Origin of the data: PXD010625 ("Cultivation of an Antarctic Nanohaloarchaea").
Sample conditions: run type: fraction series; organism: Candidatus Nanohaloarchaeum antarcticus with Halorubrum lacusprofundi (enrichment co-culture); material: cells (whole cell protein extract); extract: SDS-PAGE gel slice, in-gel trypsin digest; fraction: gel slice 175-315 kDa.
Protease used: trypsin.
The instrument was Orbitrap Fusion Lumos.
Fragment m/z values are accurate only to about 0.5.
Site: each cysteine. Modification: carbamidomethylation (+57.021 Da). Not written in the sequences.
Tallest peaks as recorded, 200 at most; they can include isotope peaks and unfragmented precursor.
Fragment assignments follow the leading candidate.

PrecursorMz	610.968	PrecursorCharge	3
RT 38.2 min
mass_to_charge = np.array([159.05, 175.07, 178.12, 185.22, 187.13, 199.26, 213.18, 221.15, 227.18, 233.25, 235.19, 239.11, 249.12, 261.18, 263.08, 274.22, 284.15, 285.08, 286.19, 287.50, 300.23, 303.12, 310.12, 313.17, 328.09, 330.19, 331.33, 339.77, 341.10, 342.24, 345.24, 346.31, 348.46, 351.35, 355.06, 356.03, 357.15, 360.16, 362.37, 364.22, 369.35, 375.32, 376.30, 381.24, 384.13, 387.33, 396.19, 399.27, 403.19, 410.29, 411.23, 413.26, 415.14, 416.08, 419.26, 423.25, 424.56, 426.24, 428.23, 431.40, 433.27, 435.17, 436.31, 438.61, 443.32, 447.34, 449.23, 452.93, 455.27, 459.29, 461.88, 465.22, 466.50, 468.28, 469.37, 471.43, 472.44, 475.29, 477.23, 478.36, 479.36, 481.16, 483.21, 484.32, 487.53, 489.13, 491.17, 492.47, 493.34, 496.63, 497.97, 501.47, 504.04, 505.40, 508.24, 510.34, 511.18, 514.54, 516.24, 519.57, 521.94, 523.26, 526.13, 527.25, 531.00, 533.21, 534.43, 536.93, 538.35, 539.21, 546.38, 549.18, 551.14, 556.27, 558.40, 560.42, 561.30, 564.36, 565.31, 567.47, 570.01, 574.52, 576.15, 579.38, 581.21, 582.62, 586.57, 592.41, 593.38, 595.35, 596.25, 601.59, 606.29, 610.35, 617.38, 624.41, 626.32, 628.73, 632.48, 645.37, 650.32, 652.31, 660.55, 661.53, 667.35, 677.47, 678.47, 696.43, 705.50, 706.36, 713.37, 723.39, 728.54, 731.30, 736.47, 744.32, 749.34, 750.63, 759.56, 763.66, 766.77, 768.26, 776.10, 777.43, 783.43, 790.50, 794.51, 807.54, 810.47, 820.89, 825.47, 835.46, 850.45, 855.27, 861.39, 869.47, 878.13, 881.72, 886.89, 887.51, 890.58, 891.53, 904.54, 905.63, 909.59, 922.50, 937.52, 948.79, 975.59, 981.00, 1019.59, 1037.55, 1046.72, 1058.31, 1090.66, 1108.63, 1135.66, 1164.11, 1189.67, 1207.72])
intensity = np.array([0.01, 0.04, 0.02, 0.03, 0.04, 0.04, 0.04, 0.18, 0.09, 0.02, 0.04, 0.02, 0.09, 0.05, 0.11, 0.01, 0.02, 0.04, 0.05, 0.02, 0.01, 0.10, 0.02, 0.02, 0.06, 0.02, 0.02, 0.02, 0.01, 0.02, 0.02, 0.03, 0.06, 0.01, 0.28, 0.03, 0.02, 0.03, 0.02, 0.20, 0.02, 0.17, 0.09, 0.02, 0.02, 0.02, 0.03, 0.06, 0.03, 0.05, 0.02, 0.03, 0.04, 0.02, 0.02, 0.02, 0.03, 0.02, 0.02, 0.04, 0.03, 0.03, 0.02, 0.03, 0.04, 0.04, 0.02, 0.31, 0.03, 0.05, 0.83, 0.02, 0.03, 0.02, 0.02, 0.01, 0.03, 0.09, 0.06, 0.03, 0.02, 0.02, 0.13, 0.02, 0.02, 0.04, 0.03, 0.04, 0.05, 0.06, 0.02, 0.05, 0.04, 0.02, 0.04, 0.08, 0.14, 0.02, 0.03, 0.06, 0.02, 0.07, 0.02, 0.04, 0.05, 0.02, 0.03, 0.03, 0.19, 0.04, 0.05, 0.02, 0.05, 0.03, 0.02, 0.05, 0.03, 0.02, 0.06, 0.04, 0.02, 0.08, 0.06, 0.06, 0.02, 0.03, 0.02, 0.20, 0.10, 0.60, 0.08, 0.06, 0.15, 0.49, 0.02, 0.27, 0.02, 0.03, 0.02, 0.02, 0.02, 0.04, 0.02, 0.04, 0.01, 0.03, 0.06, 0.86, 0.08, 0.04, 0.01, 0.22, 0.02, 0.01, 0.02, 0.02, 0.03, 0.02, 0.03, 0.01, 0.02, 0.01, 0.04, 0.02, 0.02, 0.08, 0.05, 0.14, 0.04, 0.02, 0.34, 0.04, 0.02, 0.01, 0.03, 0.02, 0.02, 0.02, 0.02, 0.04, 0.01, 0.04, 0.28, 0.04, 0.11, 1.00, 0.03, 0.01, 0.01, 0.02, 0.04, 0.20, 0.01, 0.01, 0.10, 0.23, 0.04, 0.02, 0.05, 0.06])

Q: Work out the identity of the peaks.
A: a2 221.15 | b2 249.12 | b3 364.22 | y3 375.32 | y8-H2O(2+) 452.93 | y8(2+) 461.88 | b4 511.18 | y4 538.35 | y4 isotope 539.21 | y5 595.35 | y5 isotope 596.25 | b5-H2O 606.29 | b5 624.41 | y6 696.43 | b6-H2O 705.50 | b6-H2O isotope 706.36 | b6 723.39 | b7 794.51 | y7-H2O 807.54 | y7 825.47 | y8-H2O 904.54 | y8-H2O isotope 905.63 | b8 909.59 | y8 922.50 | y9 1037.55 | y10 1108.63 | b10 1135.66 | y11 1207.72

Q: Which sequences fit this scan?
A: {"TFDFLVADPETGYTVR": 0.99}

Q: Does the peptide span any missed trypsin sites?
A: There are none.